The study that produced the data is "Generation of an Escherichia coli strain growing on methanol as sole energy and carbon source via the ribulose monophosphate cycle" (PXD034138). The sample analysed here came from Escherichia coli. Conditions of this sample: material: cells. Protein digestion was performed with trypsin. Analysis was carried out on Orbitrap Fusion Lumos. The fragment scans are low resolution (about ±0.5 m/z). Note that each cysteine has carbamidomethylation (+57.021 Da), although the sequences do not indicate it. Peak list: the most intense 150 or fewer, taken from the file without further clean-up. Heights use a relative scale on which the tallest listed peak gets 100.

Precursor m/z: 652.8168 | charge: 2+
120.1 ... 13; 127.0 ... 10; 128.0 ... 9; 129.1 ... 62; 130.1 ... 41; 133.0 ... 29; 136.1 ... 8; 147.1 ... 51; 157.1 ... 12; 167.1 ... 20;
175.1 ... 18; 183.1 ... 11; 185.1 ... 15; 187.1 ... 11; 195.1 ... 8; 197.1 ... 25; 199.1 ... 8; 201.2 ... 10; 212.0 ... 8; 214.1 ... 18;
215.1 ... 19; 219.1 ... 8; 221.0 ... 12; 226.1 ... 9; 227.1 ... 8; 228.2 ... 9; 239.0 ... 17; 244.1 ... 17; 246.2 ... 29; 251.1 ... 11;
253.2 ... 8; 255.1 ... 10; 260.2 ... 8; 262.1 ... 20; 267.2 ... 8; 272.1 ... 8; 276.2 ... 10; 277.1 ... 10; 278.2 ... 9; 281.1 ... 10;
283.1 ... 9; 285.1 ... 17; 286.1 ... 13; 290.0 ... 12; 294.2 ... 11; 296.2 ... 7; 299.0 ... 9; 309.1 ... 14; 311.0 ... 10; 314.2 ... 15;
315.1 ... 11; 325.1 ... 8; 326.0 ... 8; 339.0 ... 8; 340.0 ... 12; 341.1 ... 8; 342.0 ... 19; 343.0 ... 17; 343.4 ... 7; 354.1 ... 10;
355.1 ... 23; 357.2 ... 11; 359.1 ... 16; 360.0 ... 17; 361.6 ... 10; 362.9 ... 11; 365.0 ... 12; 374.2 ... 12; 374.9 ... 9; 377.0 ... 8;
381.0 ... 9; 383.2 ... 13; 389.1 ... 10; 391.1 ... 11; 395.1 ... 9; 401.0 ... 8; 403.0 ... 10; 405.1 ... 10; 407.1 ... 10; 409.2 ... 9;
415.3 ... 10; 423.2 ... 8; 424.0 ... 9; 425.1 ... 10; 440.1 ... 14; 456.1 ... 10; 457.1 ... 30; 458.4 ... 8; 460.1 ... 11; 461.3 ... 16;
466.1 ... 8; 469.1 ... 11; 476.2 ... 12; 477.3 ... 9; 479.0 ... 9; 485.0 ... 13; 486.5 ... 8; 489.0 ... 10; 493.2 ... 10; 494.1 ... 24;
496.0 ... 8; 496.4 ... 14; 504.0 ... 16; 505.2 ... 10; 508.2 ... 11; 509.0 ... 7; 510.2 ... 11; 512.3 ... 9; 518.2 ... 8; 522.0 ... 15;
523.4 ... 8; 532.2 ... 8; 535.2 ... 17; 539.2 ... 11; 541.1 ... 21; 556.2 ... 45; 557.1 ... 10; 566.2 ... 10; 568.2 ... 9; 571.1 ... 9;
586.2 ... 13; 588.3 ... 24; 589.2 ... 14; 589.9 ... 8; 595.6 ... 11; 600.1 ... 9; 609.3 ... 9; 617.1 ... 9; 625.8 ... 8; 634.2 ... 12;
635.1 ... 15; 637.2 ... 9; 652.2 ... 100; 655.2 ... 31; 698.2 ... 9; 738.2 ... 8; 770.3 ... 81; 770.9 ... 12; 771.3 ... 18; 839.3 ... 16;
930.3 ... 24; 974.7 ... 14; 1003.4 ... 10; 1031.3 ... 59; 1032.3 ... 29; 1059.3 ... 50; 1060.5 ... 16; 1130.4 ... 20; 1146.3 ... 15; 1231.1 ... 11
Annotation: y1 +K (147.1); y2 +V (246.2); y4 +CE (535.2); b2 +GR (214.1); b3 +Q (342.0); b4 +D (457.1); b5 +V (556.2); b6 +V (655.2); b7 +D (770.3); b8 +C (930.3); b9 +E (1059.3); y1-H2O (129.1); y3-H2O (357.2); y4-NH3 (518.2); b2-NH3 (197.1); b3-NH3 (325.1); b4-NH3 (440.1); a3 (314.2); b5 iso1 (557.1); b9 iso1 (1060.5)
What it could be:
1) GRQDVVDCEVK [0.99]
Precursor error: -0.0 ppm
Bond coverage: 9 of 10
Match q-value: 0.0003
Protein's organism: Escherichia coli